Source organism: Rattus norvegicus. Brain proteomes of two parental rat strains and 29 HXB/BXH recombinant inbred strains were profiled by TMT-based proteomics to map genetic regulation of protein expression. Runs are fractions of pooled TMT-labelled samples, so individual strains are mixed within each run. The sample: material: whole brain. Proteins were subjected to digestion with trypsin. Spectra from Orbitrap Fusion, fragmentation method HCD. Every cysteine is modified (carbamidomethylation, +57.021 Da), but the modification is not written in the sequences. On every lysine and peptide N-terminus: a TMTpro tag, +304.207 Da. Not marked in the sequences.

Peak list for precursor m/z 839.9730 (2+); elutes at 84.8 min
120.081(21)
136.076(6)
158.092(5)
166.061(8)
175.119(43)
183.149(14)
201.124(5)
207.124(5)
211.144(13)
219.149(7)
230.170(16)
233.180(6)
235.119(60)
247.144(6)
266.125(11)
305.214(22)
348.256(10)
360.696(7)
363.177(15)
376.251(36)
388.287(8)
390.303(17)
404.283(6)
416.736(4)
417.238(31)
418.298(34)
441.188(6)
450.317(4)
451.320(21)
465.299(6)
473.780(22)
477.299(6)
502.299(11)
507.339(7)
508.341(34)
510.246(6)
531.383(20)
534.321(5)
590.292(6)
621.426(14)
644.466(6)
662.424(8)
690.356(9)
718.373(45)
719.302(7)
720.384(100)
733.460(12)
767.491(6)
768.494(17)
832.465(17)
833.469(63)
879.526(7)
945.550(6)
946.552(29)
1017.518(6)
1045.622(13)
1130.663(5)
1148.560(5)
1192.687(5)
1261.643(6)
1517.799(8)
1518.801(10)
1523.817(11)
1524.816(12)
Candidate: ILMAIDSELVDR
Conf.: near certain
Other contenders: none in contention
Calculated mass: 1677.9296 Da; Bonds covered: 7 of 11; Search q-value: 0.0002; Precursor neutral mass: 1677.931 Da; Order taken from the database: I5-D6, S7-E8, L9-D11
Fragment matches: y1-NH3 158.092, y1 175.119, cleaved tag 305.214, a1 390.303, b1 418.298, y4 502.299, b2 531.383, b3 662.424, y6 718.373, b4 733.460, y9 1017.518, y10 1148.560, y11 1261.643